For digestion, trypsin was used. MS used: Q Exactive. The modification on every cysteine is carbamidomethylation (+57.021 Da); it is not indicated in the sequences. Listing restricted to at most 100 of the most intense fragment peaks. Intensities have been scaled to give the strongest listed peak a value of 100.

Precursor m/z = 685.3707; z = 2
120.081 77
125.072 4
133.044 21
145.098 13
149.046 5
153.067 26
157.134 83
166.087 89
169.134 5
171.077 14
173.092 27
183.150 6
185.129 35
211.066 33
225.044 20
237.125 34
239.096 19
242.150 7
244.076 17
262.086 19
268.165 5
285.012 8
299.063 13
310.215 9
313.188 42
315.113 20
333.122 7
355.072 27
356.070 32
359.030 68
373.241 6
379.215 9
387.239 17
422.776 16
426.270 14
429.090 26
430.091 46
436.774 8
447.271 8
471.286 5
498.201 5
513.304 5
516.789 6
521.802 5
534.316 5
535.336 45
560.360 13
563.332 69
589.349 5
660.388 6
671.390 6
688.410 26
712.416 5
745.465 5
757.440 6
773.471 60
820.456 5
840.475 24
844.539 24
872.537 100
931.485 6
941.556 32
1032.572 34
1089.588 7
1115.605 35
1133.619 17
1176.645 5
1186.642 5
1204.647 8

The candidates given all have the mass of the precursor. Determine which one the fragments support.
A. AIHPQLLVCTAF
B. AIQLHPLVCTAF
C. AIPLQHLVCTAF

Answer: B
Ion types: b and y; matched: 13 for A, 16 for B and 13 for C.

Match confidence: firm, 99%
Marked peaks:
imm. F: 120.081
imm. C(cam): 133.044
internal TA-CO: 145.098
a2: 157.134
y1: 166.087
internal TA: 173.092
b2: 185.129
y2: 237.125
internal IQ: 242.150
internal CT-H2O: 244.076
internal CT: 262.086
internal PLV: 310.215
b3: 313.188
internal CTA-H2O: 315.113
internal CTA: 333.122
b7^2: 387.239
b4: 426.270
b8^2: 436.774
internal HPLV: 447.271
y4: 498.201
b9^2: 516.789
a5: 535.336
b5: 563.332
b6: 660.388
b7: 773.471
a8: 844.539
b8: 872.537
b9: 1032.572
b10-H2O: 1115.605
b10: 1133.619
b11-H2O: 1186.642
b11: 1204.647